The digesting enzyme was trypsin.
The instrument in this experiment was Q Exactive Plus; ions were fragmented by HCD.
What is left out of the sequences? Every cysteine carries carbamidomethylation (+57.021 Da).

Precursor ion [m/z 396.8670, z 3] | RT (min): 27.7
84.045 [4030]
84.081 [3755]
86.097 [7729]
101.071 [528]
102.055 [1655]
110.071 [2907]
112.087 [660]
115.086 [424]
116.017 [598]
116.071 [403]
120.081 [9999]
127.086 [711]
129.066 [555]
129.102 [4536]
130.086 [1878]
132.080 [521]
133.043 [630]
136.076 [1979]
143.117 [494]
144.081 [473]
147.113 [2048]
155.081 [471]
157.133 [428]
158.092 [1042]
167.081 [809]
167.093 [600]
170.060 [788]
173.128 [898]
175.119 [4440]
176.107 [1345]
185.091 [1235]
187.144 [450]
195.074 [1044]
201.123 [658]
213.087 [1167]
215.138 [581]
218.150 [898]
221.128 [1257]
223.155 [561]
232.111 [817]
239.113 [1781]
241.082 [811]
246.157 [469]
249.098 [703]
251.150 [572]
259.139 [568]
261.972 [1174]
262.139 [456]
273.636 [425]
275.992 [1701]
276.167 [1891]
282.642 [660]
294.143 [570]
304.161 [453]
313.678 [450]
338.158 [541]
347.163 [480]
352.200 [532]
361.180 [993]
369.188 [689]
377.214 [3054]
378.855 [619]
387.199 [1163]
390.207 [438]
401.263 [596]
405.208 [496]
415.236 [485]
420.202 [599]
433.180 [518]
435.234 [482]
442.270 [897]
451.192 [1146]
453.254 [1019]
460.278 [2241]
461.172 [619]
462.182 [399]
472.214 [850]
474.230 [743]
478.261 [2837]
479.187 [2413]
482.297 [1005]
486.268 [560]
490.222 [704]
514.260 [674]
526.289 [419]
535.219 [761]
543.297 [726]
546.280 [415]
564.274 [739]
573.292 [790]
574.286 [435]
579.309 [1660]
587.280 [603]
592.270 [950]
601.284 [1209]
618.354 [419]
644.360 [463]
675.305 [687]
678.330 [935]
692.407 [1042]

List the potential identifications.
EETHITTTTR
Assignment confidence: 0.99

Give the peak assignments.
84.045 -> immonium E-H2O | 86.097 -> immonium L/I | 102.055 -> a1 | 110.071 -> immonium H | 112.087 -> immonium R-NH3 | 158.092 -> y1-NH3 | 175.119 -> y1 | 241.082 -> b2-H2O | 259.139 -> y2-NH3 | 276.167 -> y2 | 347.163 -> b6-H2O^2 | 352.200 -> internal THI | 377.214 -> y3 | 478.261 -> y4 | 479.187 -> b4-H2O | 579.309 -> y5 | 592.270 -> b5-H2O

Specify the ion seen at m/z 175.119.
The peak at m/z 175.119 is the ion y1, which here means the last residue (R), charge 1+.

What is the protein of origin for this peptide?
480-kDa ankyrinG (Ank3, W6PPR4), residues 2232 to 2241.